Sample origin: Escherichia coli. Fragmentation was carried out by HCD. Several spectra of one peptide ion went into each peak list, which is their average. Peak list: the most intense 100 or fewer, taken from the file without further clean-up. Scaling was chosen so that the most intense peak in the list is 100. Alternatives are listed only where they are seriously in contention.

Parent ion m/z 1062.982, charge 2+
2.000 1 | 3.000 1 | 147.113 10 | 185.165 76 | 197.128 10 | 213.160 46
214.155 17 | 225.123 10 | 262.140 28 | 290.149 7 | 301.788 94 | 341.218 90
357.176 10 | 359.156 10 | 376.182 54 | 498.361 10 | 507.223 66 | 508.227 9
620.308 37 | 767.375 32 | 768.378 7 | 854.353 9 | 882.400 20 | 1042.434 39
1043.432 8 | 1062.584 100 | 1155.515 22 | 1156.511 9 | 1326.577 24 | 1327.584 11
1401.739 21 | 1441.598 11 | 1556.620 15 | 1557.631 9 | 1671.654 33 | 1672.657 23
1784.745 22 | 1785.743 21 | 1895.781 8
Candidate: VIQLDDDGNLC[+57.0215]DFLMNDK (confidence 99%)
Modifications: carbamidomethylation on C11
Elemental formula: C89H141N23O33S2
Calculated mass: 2123.9504 Da
Matched intensity: 71%
Bond coverage: 14 of 17
Order not fixed by the main ion series: V1-I2, G8-N9
Peak labels:
- 147.113: y1
- 185.165: a2
- 213.160: b2
- 262.140: y2
- 341.218: b3
- 357.176: internal QLD
- 359.156: y3-NH3
- 376.182: y3
- 507.223: y4
- 508.227: y4 13C
- 620.308: y5
- 767.375: y6
- 768.378: y6 13C
- 882.400: y7
- 1042.434: y8
- 1043.432: y8 13C
- 1155.515: y9
- 1156.511: y9 13C
- 1326.577: y11
- 1327.584: y11 13C
- 1441.598: y12
- 1671.654: y14
- 1672.657: y14 13C
- 1784.745: y15
- 1785.743: y15 13C
- 1895.781: y16-NH3